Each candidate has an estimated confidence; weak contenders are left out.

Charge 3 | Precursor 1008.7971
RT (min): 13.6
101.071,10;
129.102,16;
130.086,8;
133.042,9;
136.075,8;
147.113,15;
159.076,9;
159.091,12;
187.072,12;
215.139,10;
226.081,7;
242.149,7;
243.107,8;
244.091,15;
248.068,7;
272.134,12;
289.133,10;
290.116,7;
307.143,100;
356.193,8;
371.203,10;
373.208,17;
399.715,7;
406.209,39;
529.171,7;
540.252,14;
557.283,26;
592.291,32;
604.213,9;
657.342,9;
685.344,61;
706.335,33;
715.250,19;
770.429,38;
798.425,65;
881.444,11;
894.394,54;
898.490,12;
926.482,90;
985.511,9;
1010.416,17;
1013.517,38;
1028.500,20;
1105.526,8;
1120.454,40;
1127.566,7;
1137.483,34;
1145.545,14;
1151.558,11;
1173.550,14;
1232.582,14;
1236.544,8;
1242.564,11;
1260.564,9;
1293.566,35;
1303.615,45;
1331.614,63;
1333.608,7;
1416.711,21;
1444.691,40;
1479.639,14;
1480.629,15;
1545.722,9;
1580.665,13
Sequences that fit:
1. DRVWQIQSC[+57.0215]SALTGEGVQDGMNWVC[+57.0215]K (99%)
Modified residues: carbamidomethylation on C9 and carbamidomethylation on C25
Formula: C127H198N38O42S3
Monoisotopic mass: 3023.3688 Da
Precursor error: +0.2 ppm
Cleavages seen: 21 of 25
Observed mass: 3023.369 Da
Ion assignments: 101.071 -> immonium Q, 129.102 -> y1-H2O, 130.086 -> y1-NH3, 133.042 -> immonium C(cam), 147.113 -> y1, 159.076 -> int. SA, 159.091 -> immonium W, 187.072 -> int. GE, 215.139 -> int. LT, 242.149 -> int. QI, 244.091 -> int. QD, 248.068 -> int. SC[+57.0215], 272.134 -> b2, 289.133 -> y2-H2O, 290.116 -> y2-NH3, 307.143 -> y2, 371.203 -> b3, 373.208 -> int. SALT, 399.715 -> b6++, 406.209 -> y3, 540.252 -> b4-NH3, 557.283 -> b4, 592.291 -> y4, 657.342 -> a5, 685.344 -> b5, 706.335 -> y5, 770.429 -> a6, 798.425 -> b6, 894.394 -> y7, 898.490 -> a7, 926.482 -> b7, 1013.517 -> b8, 1120.454 -> y9-NH3, 1137.483 -> y9, 1145.545 -> a9, 1173.550 -> b9, 1232.582 -> a10, 1236.544 -> y10, 1242.564 -> b10-H2O, 1260.564 -> b10, 1293.566 -> y11, 1303.615 -> a11, 1331.614 -> b11, 1416.711 -> a12, 1444.691 -> b12, 1479.639 -> y13, 1545.722 -> b13, 1580.665 -> y14

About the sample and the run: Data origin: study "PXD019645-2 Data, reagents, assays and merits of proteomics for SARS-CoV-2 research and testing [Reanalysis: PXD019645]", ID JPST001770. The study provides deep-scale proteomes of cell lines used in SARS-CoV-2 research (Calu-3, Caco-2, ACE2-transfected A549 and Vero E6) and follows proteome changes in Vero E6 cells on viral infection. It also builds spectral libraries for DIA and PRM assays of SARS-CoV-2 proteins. Cleavage enzyme: trypsin. These spectra were measured on Orbitrap Fusion Lumos.